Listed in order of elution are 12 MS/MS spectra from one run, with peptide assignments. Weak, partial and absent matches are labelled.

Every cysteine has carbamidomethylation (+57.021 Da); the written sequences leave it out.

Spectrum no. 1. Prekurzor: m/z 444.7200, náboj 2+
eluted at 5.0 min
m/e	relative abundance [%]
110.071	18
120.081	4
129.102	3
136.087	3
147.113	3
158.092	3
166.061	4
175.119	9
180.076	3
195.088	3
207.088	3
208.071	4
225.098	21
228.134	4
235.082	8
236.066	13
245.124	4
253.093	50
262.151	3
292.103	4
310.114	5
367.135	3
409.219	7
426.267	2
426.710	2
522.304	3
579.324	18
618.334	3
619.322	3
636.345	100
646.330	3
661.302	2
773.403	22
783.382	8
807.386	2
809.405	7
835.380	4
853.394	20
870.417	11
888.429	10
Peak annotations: 175.119 [y1]; 262.151 [y2]; 409.219 [y3]; 522.304 [y4]; 579.324 [y5]; 636.345 [y6]; 773.403 [y7]; 253.093 [b2]; 310.114 [b3]; 367.135 [b4]; 158.092 [y1-NH3]; 245.124 [y2-NH3]; 618.334 [y6-H2O]; 619.322 [y6-NH3]; 235.082 [b2-H2O]; 292.103 [b3-H2O]; 225.098 [a2]; 888.429 [precursor]; 195.088 [int HG]; 228.134 [int GGI]; 110.071 [imm(H)]; 120.081 [imm(F)]
Possible peptides:
#1 DHGGIFSR, probability 0.99

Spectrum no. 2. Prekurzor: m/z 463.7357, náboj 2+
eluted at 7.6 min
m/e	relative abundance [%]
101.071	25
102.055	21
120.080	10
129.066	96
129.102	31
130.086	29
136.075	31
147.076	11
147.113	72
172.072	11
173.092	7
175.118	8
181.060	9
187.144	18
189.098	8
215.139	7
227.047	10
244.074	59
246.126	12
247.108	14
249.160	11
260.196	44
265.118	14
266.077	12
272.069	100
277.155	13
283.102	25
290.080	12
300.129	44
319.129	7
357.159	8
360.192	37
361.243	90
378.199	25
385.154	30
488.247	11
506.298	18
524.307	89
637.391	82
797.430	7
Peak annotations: 147.113 [y1]; 260.196 [y2]; 361.243 [y3]; 524.307 [y4]; 637.391 [y5]; 290.080 [b2]; 129.102 [y1-H2O]; 130.086 [y1-NH3]; 506.298 [y4-H2O]; 272.069 [b2-H2O]; 385.154 [b3-H2O]; 102.055 [a1]; 187.144 [int TL-CO]; 215.139 [int TL]; 247.108 [int YT-H2O]; 249.160 [int LY-CO]; 265.118 [int YT]; 277.155 [int LY]; 360.192 [int LYT-H2O]; 378.199 [int LYT]; 136.075 [imm(Y)]
Possible peptides:
#1 ECLYTLK, probability 0.99

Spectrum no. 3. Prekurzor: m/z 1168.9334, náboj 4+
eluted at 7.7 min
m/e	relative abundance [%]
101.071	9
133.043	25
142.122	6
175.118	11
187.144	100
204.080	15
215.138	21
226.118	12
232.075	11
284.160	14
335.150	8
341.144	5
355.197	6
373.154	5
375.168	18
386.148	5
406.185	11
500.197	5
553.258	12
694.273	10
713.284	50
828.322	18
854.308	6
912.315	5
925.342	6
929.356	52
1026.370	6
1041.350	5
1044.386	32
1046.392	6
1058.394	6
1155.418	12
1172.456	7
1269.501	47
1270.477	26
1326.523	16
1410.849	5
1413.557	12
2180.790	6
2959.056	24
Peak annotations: 175.118 [y1]; 335.150 [y2]; 406.185 [y3]; 553.258 [y4]; 713.284 [y5]; 828.322 [y6]; 929.356 [y7]; 1044.386 [y8]; 1172.456 [y9]; 1269.501 [y10]; 1326.523 [y11]; 1413.557 [y12]; 2959.056 [y25]; 215.138 [b2]; 375.168 [b3]; 1026.370 [y8-H2O]; 1155.418 [y9-NH3]; 187.144 [a2]; 204.080 [int CA-CO]; 226.118 [int PQ]; 232.075 [int CA]; 341.144 [int PQD]; 386.148 [int PQC]; 500.197 [int PQCN]; 694.273 [int PQCNGH]; 101.071 [imm(Q)]; 133.043 [imm(C(cam))]
Possible peptides:
#1 TICAPQCNGHCFGPNPNQCCHDECAGGCSGPQDTDCFACR, probability 0.90

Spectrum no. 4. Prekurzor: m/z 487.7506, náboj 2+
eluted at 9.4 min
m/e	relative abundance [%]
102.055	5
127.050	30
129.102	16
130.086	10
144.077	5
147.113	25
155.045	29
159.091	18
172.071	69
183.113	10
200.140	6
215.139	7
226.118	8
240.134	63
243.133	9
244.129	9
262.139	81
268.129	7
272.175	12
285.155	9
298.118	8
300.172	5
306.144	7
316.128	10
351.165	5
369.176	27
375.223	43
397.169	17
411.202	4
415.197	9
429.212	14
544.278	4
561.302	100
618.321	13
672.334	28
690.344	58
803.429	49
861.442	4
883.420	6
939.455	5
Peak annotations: 147.113 [y1]; 262.139 [y2]; 375.223 [y3]; 561.302 [y4]; 690.344 [y5]; 803.429 [y6]; 172.071 [b2]; 285.155 [b3]; 129.102 [y1-H2O]; 130.086 [y1-NH3]; 244.129 [y2-H2O]; 544.278 [y4-NH3]; 672.334 [y5-H2O]; 155.045 [b2-NH3]; 268.129 [b3-NH3]; 397.169 [b4-NH3]; 144.077 [a2]; 215.139 [int LE-CO]; 243.133 [int LE]; 272.175 [int WL-CO]; 298.118 [int EW-H2O]; 300.172 [int WL]; 316.128 [int EW]; 411.202 [int LEW-H2O]; 415.197 [int WLD]; 429.212 [int LEW]; 102.055 [imm(E)]; 159.091 [imm(W)]
Possible peptides:
#1 GNLEWLDK, probability 0.99

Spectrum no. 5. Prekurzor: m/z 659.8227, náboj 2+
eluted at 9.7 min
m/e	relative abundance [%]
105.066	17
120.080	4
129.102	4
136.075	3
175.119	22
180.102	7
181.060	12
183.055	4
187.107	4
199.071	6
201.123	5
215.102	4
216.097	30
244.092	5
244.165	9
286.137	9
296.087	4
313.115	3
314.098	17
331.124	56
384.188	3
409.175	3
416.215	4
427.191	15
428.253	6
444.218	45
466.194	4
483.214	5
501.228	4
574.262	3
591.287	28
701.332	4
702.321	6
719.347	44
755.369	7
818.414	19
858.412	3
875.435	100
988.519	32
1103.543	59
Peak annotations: 175.119 [y1]; 444.218 [y4]; 591.287 [y5]; 719.347 [y6]; 818.414 [y7]; 988.519 [y9]; 1103.543 [y10]; 216.097 [b2]; 331.124 [b3]; 501.228 [b5]; 427.191 [y4-NH3]; 574.262 [y5-NH3]; 701.332 [y6-H2O]; 702.321 [y6-NH3]; 199.071 [b2-NH3]; 313.115 [b3-H2O]; 314.098 [b3-NH3]; 483.214 [b5-H2O]; 244.092 [int QD]; 286.137 [int DLG]; 120.080 [imm(F)]
Possible peptides:
#1 SQDLGVQFPGDR, probability 0.99

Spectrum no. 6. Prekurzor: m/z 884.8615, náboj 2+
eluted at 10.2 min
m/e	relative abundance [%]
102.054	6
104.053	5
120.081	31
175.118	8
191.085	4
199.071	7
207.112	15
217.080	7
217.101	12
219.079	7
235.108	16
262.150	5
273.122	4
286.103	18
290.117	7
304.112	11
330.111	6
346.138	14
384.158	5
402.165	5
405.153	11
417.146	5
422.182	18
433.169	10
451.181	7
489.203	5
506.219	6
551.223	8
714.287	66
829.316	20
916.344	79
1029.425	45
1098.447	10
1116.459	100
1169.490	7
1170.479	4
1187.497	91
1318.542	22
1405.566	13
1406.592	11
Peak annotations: 175.118 [y1]; 262.150 [y2]; 422.182 [y3]; 551.223 [y4]; 714.287 [y5]; 829.316 [y6]; 916.344 [y7]; 1029.425 [y8]; 1116.459 [y9]; 1187.497 [y10]; 1318.542 [y11]; 1405.566 [y12]; 235.108 [b2]; 451.181 [b4]; 405.153 [y3-NH3]; 1098.447 [y9-H2O]; 1169.490 [y10-H2O]; 1170.479 [y10-NH3]; 346.138 [b3-H2O]; 433.169 [b4-H2O]; 207.112 [a2]; 191.085 [int SM-CO]; 199.071 [int SE-H2O]; 217.080 [int SE]; 219.079 [int SM]; 286.103 [int SES-H2O]; 290.117 [int SMA]; 304.112 [int SES]; 102.054 [imm(E)]; 104.053 [imm(M)]; 120.081 [imm(F)]
Possible peptides:
#1 FSESMASLSDYECSR, probability 0.99

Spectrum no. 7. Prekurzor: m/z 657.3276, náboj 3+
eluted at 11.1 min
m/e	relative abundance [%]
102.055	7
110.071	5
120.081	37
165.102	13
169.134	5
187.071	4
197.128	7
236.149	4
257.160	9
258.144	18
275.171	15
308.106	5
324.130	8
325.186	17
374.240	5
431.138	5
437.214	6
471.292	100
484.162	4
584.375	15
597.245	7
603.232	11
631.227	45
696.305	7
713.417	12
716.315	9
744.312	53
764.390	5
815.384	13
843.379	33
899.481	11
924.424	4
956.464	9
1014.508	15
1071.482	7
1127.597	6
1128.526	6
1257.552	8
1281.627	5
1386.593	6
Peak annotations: 275.171 [y2]; 374.240 [y3]; 471.292 [y4]; 236.149 [y4^2+]; 584.375 [y5]; 713.417 [y6]; 899.481 [y8]; 1014.508 [y9]; 1127.597 [y10]; 308.106 [b2]; 631.227 [b5]; 744.312 [b6]; 843.379 [b7]; 956.464 [b8]; 1071.482 [b9]; 1257.552 [b11]; 1386.593 [b12]; 257.160 [y2-H2O]; 258.144 [y2-NH3]; 603.232 [a5]; 716.315 [a6]; 815.384 [a7]; 169.134 [int PV-CO]; 187.071 [int DA]; 197.128 [int PV]; 324.130 [int DAH]; 325.186 [int PVQ]; 431.138 [int DGEE]; 437.214 [int DAHL]; 484.162 [int CDAH]; 102.055 [imm(E)]; 110.071 [imm(H)]; 120.081 [imm(F)]
Possible peptides:
#1 FCDAHLVLDGEEIPVQK, probability 0.99

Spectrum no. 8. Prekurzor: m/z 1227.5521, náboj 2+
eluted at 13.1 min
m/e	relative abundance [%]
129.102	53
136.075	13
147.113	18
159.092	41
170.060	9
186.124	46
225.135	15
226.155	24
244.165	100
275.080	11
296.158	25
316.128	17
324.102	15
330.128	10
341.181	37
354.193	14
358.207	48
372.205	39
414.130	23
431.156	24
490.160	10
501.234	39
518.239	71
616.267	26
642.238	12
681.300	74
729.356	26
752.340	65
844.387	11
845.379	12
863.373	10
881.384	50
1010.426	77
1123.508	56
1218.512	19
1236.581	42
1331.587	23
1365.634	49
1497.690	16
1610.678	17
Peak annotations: 147.113 [y1]; 244.165 [y2]; 358.207 [y3]; 518.239 [y4]; 681.300 [y5]; 752.340 [y6]; 881.384 [y7]; 1010.426 [y8]; 1123.508 [y9]; 1236.581 [y10]; 1365.634 [y11]; 863.373 [y14^2+]; 186.124 [b2]; 372.205 [b3]; 616.267 [b5]; 729.356 [b6]; 844.387 [b7]; 1218.512 [b10]; 1331.587 [b11]; 129.102 [y1-H2O]; 226.155 [y2-H2O]; 341.181 [y3-NH3]; 354.193 [b3-H2O]; 275.080 [int CN]; 316.128 [int WE]; 324.102 [int YC]; 330.128 [int EEA]; 431.156 [int WED]; 490.160 [int DNME]; 136.075 [imm(Y)]; 159.092 [imm(W)]
Possible peptides:
#1 GKWEDLDNMELIEEAYCNPK, probability 0.99

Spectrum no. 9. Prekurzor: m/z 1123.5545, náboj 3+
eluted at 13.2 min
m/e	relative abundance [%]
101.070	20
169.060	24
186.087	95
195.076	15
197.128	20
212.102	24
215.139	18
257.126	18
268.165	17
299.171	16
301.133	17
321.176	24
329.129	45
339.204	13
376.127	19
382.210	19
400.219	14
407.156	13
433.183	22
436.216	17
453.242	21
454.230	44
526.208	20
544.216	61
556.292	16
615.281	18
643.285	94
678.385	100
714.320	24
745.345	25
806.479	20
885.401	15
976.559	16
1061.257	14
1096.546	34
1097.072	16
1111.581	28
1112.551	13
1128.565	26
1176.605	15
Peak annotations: 321.176 [y3]; 678.385 [y6]; 806.479 [y7]; 1111.581 [y10]; 556.292 [y10^2+]; 1128.565 [y20^2+]; 186.087 [b2]; 299.171 [b3]; 400.219 [b4]; 169.060 [b2-NH3]; 382.210 [b4-H2O]; 453.242 [b5-H2O]; 454.230 [b5-NH3]; 197.128 [int VP]; 215.139 [int LT]; 329.129 [int PAC]; 339.204 [int PLQ]; 376.127 [int CSQ]; 407.156 [int QDY]; 544.216 [int PACSQ]; 643.285 [int PACSQV]; 101.070 [imm(Q)]
Possible peptides:
#1 GQLTAPACSQVPLQDYQSALEASM[+15.9949]KPFISSK, probability 0.90

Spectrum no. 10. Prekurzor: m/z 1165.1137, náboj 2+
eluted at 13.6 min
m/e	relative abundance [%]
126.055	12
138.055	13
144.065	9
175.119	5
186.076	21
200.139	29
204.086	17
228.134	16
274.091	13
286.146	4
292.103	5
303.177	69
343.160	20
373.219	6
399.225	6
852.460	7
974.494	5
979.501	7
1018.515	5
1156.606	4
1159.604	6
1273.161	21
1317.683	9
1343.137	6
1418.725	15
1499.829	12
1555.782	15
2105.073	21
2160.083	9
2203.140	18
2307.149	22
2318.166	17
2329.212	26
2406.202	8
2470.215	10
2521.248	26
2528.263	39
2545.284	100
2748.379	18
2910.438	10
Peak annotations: 175.119 [y1]; 373.219 [y3]; 1018.515 [y9]; 1317.683 [y11]; 1418.725 [y12]; 1555.782 [y13]; 399.225 [b4]; 1156.606 [precursor-NH3^2+]; 2329.212 [precursor]
Possible peptides:
#1 VLGEVYLHTWITENTSIPTR, probability 0.90

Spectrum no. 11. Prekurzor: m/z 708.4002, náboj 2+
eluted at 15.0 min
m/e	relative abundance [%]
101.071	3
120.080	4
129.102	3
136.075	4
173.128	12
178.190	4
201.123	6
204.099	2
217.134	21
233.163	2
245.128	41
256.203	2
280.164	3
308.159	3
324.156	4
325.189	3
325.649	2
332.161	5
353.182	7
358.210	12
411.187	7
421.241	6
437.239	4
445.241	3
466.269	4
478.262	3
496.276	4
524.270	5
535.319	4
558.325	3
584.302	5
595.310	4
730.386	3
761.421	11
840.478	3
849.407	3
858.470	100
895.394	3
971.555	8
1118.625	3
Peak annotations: 535.319 [y4]; 761.421 [y6]; 858.470 [y7]; 971.555 [y8]; 1118.625 [y9]; 201.123 [b2]; 445.241 [b4]; 558.325 [b5]; 129.102 [y1-H2O]; 280.164 [b3-H2O]; 173.128 [a2]; 217.134 [int PF-CO]; 245.128 [int PF]; 324.156 [int PPE]; 332.161 [int SPF]; 358.210 [int PFL]; 437.239 [int LPPE]; 584.302 [int PPEIF]; 101.071 [imm(Q)]; 120.080 [imm(F)]
Possible peptides:
#1 LSPFLPPEIFQK, probability 0.99

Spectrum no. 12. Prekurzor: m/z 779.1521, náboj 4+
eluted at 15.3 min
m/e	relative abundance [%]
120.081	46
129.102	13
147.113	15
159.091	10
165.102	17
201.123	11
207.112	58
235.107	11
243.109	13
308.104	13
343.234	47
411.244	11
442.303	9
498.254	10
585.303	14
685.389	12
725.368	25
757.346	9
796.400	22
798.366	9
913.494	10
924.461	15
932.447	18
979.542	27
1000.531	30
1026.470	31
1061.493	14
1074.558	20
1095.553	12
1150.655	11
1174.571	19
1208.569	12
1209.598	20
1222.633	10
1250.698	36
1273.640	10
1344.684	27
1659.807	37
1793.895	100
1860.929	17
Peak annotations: 411.244 [y3]; 725.368 [y7]; 796.400 [y8]; 924.461 [y9]; 1209.598 [y12]; 1793.895 [y18]; 1074.558 [b10]; 1095.553 [b21^2+]; 585.303 [int PGGPLY]; 120.081 [imm(F)]
Possible peptides:
#1 SKFPELPFGAFVPGGPLYDGLQAGAADHVR, probability 0.60
#2 another sequence or form, probability 0.40

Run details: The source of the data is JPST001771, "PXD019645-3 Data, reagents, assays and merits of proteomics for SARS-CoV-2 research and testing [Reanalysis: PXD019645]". Sample details: material: cells. Proteins were subjected to digestion with trypsin. Spectra were acquired on Orbitrap Fusion Lumos.